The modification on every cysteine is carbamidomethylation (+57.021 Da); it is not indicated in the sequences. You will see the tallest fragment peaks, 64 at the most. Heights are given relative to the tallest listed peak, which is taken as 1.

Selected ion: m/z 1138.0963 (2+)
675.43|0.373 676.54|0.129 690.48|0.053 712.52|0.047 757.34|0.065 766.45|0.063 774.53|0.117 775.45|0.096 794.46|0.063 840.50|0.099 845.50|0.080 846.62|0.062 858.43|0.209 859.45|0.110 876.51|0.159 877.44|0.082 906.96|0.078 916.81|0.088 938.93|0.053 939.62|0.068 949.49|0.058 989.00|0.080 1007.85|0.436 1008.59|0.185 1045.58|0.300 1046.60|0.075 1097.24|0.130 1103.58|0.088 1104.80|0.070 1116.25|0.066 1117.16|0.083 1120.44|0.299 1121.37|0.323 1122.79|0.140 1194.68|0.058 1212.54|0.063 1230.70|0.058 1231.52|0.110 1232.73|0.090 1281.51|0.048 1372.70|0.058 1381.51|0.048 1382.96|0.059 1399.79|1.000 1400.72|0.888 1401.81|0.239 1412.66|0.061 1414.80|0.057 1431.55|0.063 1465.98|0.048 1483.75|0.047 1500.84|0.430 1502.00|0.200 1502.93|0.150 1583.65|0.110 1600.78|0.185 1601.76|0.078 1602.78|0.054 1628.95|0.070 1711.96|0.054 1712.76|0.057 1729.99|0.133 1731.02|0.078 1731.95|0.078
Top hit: no confident match
Precursor neutral mass: 2274.178 Da

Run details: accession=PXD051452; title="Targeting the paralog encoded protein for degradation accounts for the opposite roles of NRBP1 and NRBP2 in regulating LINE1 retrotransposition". Organism(s): Homo sapiens. Sample details: strain: MCF-7; material: cells; extract: immunoprecipitate, in-gel trypsin digest. The digest was prepared with trypsin. Low-resolution MS/MS; allow 0.5 m/z on fragment masses.